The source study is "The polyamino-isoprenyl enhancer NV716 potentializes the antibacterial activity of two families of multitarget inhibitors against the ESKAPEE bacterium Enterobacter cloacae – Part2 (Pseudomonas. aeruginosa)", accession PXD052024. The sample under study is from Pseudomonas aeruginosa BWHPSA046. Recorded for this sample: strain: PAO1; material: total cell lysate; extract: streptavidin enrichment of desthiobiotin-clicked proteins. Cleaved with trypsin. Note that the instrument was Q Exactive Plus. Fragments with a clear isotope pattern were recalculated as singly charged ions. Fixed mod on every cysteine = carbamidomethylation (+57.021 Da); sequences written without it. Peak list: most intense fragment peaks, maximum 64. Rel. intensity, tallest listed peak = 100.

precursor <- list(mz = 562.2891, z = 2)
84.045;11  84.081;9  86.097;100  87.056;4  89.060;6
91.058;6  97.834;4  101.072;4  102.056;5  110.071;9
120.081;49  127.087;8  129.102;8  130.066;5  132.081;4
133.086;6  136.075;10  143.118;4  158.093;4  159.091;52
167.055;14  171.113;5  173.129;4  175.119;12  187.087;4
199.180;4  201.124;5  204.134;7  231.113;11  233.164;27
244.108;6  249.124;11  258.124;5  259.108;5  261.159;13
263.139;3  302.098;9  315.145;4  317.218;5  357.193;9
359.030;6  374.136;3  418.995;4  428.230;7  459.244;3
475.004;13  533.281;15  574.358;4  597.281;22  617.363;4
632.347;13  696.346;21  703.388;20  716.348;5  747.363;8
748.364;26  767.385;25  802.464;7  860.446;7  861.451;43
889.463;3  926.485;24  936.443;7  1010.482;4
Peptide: LGWAVGM(+15.99)AFR 99%
PTMs: oxidation on M7 | Formula: C52H78N14O12S | Monoisotopic mass: 1122.5644 Da | Precursor error: -0.7 ppm | Explained intensity: 51% | Source protein: Phosphoglucosamine mutase (glmM, Q9HV50) | Residues: 28-37 | Protein's organism: Pseudomonas aeruginosa | Order not shown by the fragments: G6-F9
Assignments: 86.10 [imm(L/I)] | 120.08 [imm(F)] | 143.12 [a2] | 158.09 [y1-NH3] | 159.09 [imm(W)] | 171.11 [b2] | 175.12 [y1] | 244.11 [int(GW)] | 258.12 [int(WA)] | 315.15 [int(GWA)] | 357.19 [b3] | 428.23 [b4] | 533.28 [y5-CH4SO] | 597.28 [y5] | 632.35 [y6-CH4SO] | 696.35 [y6] | 703.39 [y7-CH4SO] | 767.39 [y7] | 889.46 [y8-CH4SO] | 936.44 [y8-NH3] | 1010.48 [y9]